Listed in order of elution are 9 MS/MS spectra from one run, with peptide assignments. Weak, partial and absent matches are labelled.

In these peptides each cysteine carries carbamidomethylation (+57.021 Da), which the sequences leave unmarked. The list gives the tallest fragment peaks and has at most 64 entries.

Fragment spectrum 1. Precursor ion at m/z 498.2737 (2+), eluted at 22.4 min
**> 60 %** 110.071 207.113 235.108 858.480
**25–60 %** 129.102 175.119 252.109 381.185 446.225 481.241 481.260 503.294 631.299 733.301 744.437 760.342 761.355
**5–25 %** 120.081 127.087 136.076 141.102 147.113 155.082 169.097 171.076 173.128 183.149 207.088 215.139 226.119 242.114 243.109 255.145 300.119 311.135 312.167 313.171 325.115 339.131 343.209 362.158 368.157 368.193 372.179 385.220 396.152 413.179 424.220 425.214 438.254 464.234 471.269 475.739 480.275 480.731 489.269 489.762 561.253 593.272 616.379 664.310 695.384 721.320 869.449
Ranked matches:
1. HNQITGIGR: very high
Modified residues: none
Formula: C41H70N16O13
Matched intensity: 25%
Bonds covered: 5 of 8
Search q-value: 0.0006
Fragment ions: 110.071: imm. H | 175.119: y1 | 252.109: b2 | 362.158: b3-H2O | 385.220: y4-NH3 | 489.269: parent-H2O²⁺ | 489.762: parent-NH3²⁺ | 503.294: y5 | 616.379: y6 | 744.437: y7 | 858.480: y8

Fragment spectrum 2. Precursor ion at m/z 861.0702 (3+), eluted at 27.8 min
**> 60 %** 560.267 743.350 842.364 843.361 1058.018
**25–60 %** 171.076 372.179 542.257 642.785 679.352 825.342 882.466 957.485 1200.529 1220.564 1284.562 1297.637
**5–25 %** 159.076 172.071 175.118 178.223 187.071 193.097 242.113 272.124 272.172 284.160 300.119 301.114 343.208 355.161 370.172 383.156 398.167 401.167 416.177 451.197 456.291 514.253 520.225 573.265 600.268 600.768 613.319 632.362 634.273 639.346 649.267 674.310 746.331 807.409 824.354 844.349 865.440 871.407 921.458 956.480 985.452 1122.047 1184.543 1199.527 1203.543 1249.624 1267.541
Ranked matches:
1. GETGAP(ox)GLKGENGLP(ox)GENGAP(ox)GPM(ox)GPR: very low
2. GETGAP(ox)GLKGENGLP(ox)GENGAP(ox)GP(ox)MGPR: very low
The site of the modification is ambiguous.
Fragment ions, taking the likeliest candidate: 159.076: a2 | 175.118: y1 | 187.071: b2 | 242.113: internal GAP(ox) | 272.172: y2 | 284.160: internal P(ox)GL | 300.119: internal P(ox)GE | 301.114: internal GEN | 372.179: y7²⁺ | 398.167: b5-H2O | 416.177: b5 | 634.273: y13-NH3²⁺ | 642.785: y13²⁺ | 679.352: y7-CH4SO | 743.350: y7 | 807.409: y9-CH4SO | 871.407: y9 | 921.458: y10-CH4SO | 985.452: y10 | 1184.543: b13 | 1220.564: y13-CH4SO | 1267.541: y13-NH3 | 1284.562: y13 | 1297.637: b14

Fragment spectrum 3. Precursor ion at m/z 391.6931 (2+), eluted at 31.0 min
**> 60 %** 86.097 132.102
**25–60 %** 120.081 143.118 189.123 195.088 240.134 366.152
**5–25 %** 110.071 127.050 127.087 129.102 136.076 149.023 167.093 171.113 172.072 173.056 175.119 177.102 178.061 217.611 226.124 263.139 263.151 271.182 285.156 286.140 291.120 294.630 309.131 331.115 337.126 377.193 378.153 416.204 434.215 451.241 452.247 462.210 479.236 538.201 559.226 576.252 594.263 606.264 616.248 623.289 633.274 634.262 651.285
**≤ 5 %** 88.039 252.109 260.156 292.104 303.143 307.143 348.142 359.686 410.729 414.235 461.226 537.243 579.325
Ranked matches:
1. GHNGLDGL: very high
Modified residues: none
Formula: C32H51N11O12
Matched intensity: 57%
Bonds covered: 6 of 7
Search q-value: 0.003
Fragment ions: 86.097: imm. L/I | 88.039: imm. D | 110.071: imm. H | 132.102: y1 | 167.093: a2 | 171.113: y2-H2O | 172.072: internal NG | 173.056: internal DG | 189.123: y2 | 195.088: b2 | 252.109: internal HN | 285.156: internal NGL | 286.140: y3-H2O | 291.120: b3-H2O | 292.104: b3-NH3 | 309.131: b3 | 348.142: b4-H2O | 366.152: b4 | 451.241: a5 | 461.226: b5-H2O | 462.210: b5-NH3 | 479.236: b5 | 576.252: b6-H2O | 594.263: b6 | 623.289: a7 | 633.274: b7-H2O | 634.262: b7-NH3 | 651.285: b7

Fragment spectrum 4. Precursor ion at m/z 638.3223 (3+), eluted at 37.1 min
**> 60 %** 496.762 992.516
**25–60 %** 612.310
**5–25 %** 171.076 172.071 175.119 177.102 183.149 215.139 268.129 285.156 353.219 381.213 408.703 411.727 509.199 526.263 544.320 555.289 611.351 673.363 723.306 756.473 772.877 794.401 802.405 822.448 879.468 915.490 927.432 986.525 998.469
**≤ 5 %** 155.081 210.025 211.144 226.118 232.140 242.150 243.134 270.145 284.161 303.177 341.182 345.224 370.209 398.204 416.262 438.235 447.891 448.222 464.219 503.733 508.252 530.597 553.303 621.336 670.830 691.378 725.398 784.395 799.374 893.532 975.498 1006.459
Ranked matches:
1. LEFHGSQQALEEQLQR: very high
Modified residues: none
Formula: C82H129N25O28
Matched intensity: 19%
Bonds covered: 10 of 15
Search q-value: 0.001
Fragment ions: 175.119: y1 | 215.139: a2 | 243.134: b2 | 303.177: y2 | 416.262: y3 | 464.219: b8²⁺ | 544.320: y4 | 673.363: y5 | 784.395: y6-H2O | 799.374: b7 | 802.405: y6 | 915.490: y7 | 927.432: b8 | 986.525: y8 | 998.469: b9

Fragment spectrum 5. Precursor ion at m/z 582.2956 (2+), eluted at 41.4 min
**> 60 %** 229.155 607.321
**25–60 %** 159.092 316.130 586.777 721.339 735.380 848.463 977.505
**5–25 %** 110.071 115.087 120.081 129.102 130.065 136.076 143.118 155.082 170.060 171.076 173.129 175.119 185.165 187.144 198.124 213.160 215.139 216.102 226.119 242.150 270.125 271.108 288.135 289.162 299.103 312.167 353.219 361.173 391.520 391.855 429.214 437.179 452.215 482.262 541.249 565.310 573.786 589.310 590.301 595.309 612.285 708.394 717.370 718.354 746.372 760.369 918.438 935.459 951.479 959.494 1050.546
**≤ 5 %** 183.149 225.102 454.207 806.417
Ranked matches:
1. WEIQPSTFR: very high
Modified residues: none
Formula: C54H78N14O15
Matched intensity: 38%
Bonds covered: 5 of 8
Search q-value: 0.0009
Fragment ions: 120.081: imm. F | 159.092: imm. W | 175.119: y1 | 288.135: a2 | 316.130: b2 | 429.214: b3 | 573.786: parent-NH3²⁺ | 589.310: y5-H2O | 607.321: y5 | 717.370: y6-H2O | 718.354: y6-NH3 | 735.380: y6 | 848.463: y7 | 959.494: y8-H2O | 977.505: y8

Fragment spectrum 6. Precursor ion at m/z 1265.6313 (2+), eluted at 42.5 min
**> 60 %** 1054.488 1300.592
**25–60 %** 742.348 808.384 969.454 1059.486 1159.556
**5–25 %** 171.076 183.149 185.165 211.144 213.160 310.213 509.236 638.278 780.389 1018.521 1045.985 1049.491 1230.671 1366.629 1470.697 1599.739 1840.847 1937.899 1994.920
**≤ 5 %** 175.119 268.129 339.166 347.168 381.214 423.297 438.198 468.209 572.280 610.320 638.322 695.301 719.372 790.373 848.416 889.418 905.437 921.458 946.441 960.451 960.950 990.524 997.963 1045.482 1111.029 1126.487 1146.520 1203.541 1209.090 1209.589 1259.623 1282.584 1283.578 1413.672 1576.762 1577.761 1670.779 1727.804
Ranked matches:
1. IVPLP(ox)GPP(ox)GAEGLPGSP(ox)GFP(ox)GPQGDR: moderate
Fragment ions: 171.076: internal P(ox)G | 175.119: y1 | 183.149: internal PL-CO | 185.165: a2 | 211.144: internal PL | 213.160: b2 | 268.129: internal P(ox)GP | 310.213: b3 | 339.166: internal PP(ox)GA | 347.168: y3 | 381.214: internal PLP(ox)G | 423.297: b4 | 438.198: internal P(ox)GPP(ox)G | 468.209: internal PP(ox)GAE | 509.236: internal P(ox)GPP(ox)GA | 572.280: y5 | 742.348: y7 | 889.418: y8 | 946.441: y9 | 960.451: y20-H2O²⁺ | 960.950: y20-H2O²⁺ M+1 | 969.454: y20²⁺ | 997.963: y21²⁺ | 1045.482: y22-H2O²⁺ | 1045.985: y22-NH3²⁺ | 1054.488: y22²⁺ | 1059.486: y10 | 1111.029: y23²⁺ | 1146.520: y11 | 1159.556: y24²⁺ | 1203.541: y12 | 1209.090: y25²⁺ | 1209.589: y25²⁺ M+1 | 1230.671: b13 | 1282.584: y13-H2O | 1283.578: y13-H2O M+1 | 1300.592: y13 | 1413.672: y14 | 1470.697: y15 | 1599.739: y16 | 1670.779: y17 | 1727.804: y18 | 1840.847: y19 | 1937.899: y20 | 1994.920: y21

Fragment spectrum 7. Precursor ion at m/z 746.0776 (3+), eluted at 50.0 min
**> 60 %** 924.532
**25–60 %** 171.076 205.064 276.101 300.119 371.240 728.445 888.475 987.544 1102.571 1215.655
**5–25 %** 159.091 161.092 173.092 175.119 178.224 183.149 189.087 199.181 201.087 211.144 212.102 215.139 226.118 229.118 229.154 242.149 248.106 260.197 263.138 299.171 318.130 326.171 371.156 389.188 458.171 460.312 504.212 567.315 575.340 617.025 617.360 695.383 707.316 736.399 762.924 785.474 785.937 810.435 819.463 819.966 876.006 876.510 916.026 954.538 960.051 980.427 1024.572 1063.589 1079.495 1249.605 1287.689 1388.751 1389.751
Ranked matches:
1. STQ(deam)APLIIRPDSGNPLDTVLK: very high
Modified residues: deamidation on Q3
Formula: C98H166N26O33
Matched intensity: 38%
Bonds covered: 10 of 20
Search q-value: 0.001
Fragment ions: 161.092: a2 | 171.076: b2-H2O | 189.087: b2 | 260.197: y2 | 300.119: b3-H2O | 318.130: b3 | 326.171: internal PLD | 371.156: b4-H2O | 460.312: y4 | 575.340: y5 | 762.924: y14²⁺ | 785.474: y7 | 819.463: y15²⁺ | 819.966: y15²⁺ M+1 | 876.006: y16²⁺ | 916.026: y17-NH3²⁺ | 924.532: y17²⁺ | 960.051: y18²⁺ | 1024.572: y19²⁺

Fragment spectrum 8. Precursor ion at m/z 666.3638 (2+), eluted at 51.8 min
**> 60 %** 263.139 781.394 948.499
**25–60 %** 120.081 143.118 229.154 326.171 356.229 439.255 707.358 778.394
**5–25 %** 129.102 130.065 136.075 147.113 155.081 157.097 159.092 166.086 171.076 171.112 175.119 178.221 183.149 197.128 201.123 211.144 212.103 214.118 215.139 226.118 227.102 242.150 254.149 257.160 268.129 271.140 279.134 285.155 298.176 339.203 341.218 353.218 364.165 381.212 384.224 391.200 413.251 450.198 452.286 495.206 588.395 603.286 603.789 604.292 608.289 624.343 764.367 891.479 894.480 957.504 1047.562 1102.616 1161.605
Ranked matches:
1. GLGGVGLAVIMGCK: very high
Modified residues: only the fixed ones
Formula: C57H102N16O16S2
Matched intensity: 38%
Bonds covered: 10 of 13
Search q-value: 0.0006
Fragment ions: 129.102: y1-H2O | 143.118: a2 | 147.113: y1 | 171.112: b2 | 214.118: internal GGV | 242.150: internal GLA | 257.160: a4 | 271.140: internal GGVG | 285.155: b4 | 341.218: internal VGLA | 356.229: a5 | 364.165: y3 | 384.224: b5 | 495.206: y4 | 608.289: y5 | 707.358: y6 | 778.394: y7 | 891.479: y8 | 948.499: y9 | 1047.562: y10 | 1161.605: y12

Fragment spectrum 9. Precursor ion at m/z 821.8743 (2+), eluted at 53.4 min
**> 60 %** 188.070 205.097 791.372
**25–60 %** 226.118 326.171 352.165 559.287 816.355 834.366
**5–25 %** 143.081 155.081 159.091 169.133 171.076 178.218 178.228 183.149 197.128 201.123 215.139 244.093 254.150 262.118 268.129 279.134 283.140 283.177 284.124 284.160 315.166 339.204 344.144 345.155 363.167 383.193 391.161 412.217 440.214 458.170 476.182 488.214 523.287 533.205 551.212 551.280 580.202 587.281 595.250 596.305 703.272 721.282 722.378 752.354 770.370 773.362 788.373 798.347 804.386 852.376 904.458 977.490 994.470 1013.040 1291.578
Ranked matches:
1. SGM(ox)TTGSTLPVEGGFW: high
Modified residues: oxidation on M3
Formula: C72H107N17O25S
Matched intensity: 46%
Bonds covered: 6 of 15
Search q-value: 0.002
Fragment ions: 159.091: imm. W | 205.097: y1 | 244.093: internal EGG | 262.118: internal GGF | 326.171: internal PVE | 352.165: y2 | 383.193: internal PVEG | 391.161: internal EGGF | 440.214: internal PVEGG | 476.182: b5-H2O | 533.205: b6-H2O | 551.212: b6 | 587.281: internal PVEGGF | 595.250: y5 | 721.282: b8-H2O | 773.362: y7-H2O | 788.373: b9-CH4SO | 791.372: y7 | 834.366: b9-H2O | 852.376: b9 | 904.458: y8 | 1291.578: b14

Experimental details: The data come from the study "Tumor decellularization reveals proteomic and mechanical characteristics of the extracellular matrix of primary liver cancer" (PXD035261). The origin of the sample is Homo sapiens. Decellularized ECM scaffolds homogenized, reduced (DTT), alkylated (CAA), deglycosylated (PNGase F), trypsin digested in SDC, C18 stage-tip desalted; nanoLC-MS/MS on ReproSil C18, 90 min gradient, Orbitrap Fusion Lumos, positive mode, DDA with HCD. Proteins were digested with trypsin. Peptides were fragmented with HCD and the spectra were recorded on Orbitrap Fusion Lumos.